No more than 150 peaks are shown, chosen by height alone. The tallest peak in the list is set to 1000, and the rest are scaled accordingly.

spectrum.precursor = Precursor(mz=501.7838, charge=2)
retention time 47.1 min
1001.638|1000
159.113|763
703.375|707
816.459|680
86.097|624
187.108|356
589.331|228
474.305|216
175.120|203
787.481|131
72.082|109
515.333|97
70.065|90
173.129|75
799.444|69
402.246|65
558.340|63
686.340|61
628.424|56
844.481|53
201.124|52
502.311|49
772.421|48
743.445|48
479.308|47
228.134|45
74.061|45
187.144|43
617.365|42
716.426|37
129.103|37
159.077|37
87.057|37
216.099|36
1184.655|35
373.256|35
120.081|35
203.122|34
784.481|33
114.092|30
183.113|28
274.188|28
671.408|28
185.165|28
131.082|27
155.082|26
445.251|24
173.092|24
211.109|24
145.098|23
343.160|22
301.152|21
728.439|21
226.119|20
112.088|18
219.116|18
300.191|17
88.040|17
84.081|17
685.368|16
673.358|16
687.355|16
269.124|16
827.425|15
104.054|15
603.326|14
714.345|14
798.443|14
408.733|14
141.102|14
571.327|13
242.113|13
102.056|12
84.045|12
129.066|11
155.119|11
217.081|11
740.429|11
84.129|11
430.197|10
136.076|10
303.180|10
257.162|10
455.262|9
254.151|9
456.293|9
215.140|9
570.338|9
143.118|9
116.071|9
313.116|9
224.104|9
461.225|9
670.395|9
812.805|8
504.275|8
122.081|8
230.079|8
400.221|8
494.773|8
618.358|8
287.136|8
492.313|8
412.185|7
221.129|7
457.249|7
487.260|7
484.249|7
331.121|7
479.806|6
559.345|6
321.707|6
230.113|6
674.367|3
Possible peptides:
1. SVINDTVVR, probability 99%
Modifications: none | Elemental formula: C42H75N13O15 | Share of listed intensity explained: 59% | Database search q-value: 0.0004 | From protein: Centrosome-associated protein 350 (CEP350, Q5VT06) | Position in protein: 187-195
Identified fragments: 72.082 Imm-V, 74.061 Imm-T, 86.097 Imm-L/I, 87.057 Imm-N, 88.040 Imm-D, 112.088 Imm-R-NH3, 159.113 a2, 173.129 int(TV-CO), 175.120 y1, 183.113 int(TV-H2O), 187.108 b2, 201.124 int(TV), 217.081 int(DT), 228.134 int(IN), 230.079 int(ND), 257.162 y2-NH3, 274.188 y2, 300.191 b3, 343.160 int(IND), 373.256 y3, 400.221 y7-NH3++, 408.733 y7++, 430.197 int(NDTV), 456.293 y4-H2O, 474.305 y4, 571.327 y5-H2O, 589.331 y5, 685.368 y6-H2O, 703.375 y6, 798.443 y7-H2O, 816.459 y7

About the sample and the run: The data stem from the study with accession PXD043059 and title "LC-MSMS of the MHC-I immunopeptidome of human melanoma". Sample organism: Homo sapiens. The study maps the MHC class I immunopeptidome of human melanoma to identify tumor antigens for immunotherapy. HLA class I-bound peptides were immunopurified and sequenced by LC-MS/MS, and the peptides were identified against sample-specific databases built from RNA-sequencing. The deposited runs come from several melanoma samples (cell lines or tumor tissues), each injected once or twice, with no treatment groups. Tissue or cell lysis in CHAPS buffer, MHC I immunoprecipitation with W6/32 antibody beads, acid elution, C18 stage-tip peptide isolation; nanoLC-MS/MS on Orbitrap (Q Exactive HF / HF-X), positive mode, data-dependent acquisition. Experimental condition: extract: MHC class I immunoprecipitated peptides. Protease: none.